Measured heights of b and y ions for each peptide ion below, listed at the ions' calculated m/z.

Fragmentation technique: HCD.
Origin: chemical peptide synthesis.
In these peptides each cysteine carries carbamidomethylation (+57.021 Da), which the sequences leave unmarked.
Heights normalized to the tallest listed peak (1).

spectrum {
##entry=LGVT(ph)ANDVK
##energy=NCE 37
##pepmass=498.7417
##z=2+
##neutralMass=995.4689
ProductMz intensity Annotation
=============================
  147.113      0.58      y(1)
  171.113      0.33      b(2)
  246.181      1.00      y(2)
  270.181      0.03      b(3)
  361.208      0.19      y(3)
  413.689      0.01    y(7)++
  475.251      0.33      y(4)
  522.232      0.06      b(5)
  546.288      0.49      y(5)
  727.302      0.04      y(6)
  751.302      0.01      b(7)
  883.392      0.09      y(8)
}

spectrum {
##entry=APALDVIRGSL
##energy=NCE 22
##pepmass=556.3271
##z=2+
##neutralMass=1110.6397
ProductMz intensity Annotation
=============================
  169.097      0.29      b(2)
  240.134      0.29      b(3)
  353.218      0.29      b(4)
  490.780      0.29   b(10)++
  520.809      1.00   y(10)++
  545.341      0.29      y(5)
  644.409      0.14      y(6)
  759.436      0.57      y(7)
  872.520      0.29      y(8)
  943.557      0.29      y(9)
}

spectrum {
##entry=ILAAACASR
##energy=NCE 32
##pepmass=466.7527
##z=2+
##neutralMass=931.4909
ProductMz intensity Annotation
=============================
  175.119      0.08      y(1)
  227.175      0.27      b(2)
  262.151      0.02      y(2)
  282.632      0.02    y(5)++
  298.213      0.07      b(3)
  333.188      0.03      y(3)
  410.211      0.02    y(8)++
  493.219      0.09      y(4)
  564.256      0.18      y(5)
  635.293      0.28      y(6)
  706.330      1.00      y(7)
  819.414      0.24      y(8)
}

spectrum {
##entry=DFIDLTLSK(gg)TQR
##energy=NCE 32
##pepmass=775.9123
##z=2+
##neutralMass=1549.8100
ProductMz intensity Annotation
=============================
  175.119      0.08      y(1)
  263.103      0.56      b(2)
  303.178      0.06      y(2)
  376.187      0.16      b(3)
  404.225      0.14      y(3)
  474.267      0.03    y(7)++
  491.214      0.28      b(4)
  530.809      0.03    y(8)++
  588.323      0.03    y(9)++
  604.298      0.05      b(5)
  644.865      0.02   y(10)++
  646.363      0.16      y(4)
  705.345      0.06      b(6)
  733.395      0.65      y(5)
  846.479      0.53      y(6)
  947.527      1.00      y(7)
 1060.611      0.33      y(8)
 1175.638      0.74      y(9)
 1288.722      0.11     y(10)
}